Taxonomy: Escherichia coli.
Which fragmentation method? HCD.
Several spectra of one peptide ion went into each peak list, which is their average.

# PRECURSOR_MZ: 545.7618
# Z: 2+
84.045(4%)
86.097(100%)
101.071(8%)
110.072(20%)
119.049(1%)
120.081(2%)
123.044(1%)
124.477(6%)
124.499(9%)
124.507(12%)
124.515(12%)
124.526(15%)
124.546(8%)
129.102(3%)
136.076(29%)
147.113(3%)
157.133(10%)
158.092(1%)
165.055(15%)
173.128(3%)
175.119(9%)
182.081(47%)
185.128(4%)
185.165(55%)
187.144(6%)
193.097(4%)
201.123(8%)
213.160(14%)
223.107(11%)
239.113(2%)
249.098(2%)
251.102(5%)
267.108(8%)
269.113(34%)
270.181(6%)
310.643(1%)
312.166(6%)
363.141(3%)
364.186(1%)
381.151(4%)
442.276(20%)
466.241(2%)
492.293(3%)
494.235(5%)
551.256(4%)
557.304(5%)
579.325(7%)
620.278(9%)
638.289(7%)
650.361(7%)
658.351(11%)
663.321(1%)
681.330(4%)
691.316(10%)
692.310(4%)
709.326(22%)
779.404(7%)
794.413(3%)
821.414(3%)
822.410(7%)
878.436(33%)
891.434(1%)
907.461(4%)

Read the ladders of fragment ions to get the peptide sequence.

Taking the precursor at m/z 545.7618 with its charge of 2+, we get a neutral mass of 1089.509 Da.

b fragments, read from the N-terminus, starting with one proton (1.007):
b2 267.108: +266.101 = a gap that fits E + H (order open)
b3 381.151: +114.043 = N
b4 494.235: +113.084 = L/I
b5 551.256: +57.021 = G
b6 638.289: +87.033 = S
b7 709.326: +71.037 = A
b8 822.410: +113.084 = L/I
How far from the last b ion to MH+ minus water? 250.10 = a gap that fits C + F, or S + Y (order open)

Partial sequence: {266.101}NLGSAL{250.10}. L stands for leucine or isoleucine, which have the same mass.

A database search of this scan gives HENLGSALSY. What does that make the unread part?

266.101: HE, 266.102 by calculation
250.10: SY, 250.095 by calculation
The whole peptide comes to 1089.509 Da, against 1089.509 measured.

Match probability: 99%
Fragment ions:
m/z 84.045: Imm-E-H2O
m/z 86.097: Imm-L/I
m/z 110.072: Imm-H
m/z 136.076: Imm-Y
m/z 157.133: int. AL-CO
m/z 173.128: int. LS-CO
m/z 182.081: y1
m/z 185.128: int. AL
m/z 201.123: int. LS
m/z 239.113: a2
m/z 249.098: b2-H2O
m/z 251.102: y2-H2O
m/z 267.108: b2
m/z 269.113: y2
m/z 310.643: b6-H2O²⁺
m/z 363.141: b3-H2O
m/z 364.186: y3-H2O
m/z 381.151: b3
m/z 466.241: a4
m/z 494.235: b4
m/z 551.256: b5
m/z 620.278: b6-H2O
m/z 638.289: b6
m/z 681.330: a7
m/z 691.316: b7-H2O
m/z 692.310: b7-H2O+i
m/z 709.326: b7
m/z 794.413: a8
m/z 822.410: b8
m/z 891.434: b9-H2O